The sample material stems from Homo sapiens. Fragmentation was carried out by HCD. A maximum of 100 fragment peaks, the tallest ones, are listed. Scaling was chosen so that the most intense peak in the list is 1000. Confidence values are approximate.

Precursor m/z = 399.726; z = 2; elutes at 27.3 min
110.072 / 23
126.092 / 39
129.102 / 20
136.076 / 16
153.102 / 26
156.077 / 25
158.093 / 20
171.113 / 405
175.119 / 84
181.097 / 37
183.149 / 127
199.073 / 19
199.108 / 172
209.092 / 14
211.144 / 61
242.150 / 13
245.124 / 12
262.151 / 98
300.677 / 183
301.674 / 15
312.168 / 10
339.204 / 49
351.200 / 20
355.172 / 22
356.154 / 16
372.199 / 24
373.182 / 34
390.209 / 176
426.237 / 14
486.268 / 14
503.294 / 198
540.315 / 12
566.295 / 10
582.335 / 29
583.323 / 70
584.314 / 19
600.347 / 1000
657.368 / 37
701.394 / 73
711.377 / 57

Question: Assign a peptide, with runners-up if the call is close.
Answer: PTPLQSR (confidence 0.99)

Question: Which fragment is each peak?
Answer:
y(1)-17: 158.093
a(2): 171.113
y(1): 175.119
b(2)-18: 181.097
internal-PL-28: 183.149
b(2): 199.108
internal-PL: 211.144
internal-LQ: 242.150
y(2)-17: 245.124
y(2): 262.151
y(5)^2: 300.677
internal-PLQ: 339.204
y(6)^2: 351.200
y(3)-18: 372.199
y(3)-17: 373.182
y(3): 390.209
internal-PLQS: 426.237
y(4)-17: 486.268
y(4): 503.294
y(5)-18: 582.335
y(5)-17: 583.323
y(5): 600.347
y(6): 701.394

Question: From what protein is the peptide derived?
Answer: PDZ and LIM domain protein 7 (PDLIM7, Q9NR12), residues 252 to 258.

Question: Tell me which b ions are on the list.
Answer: b2.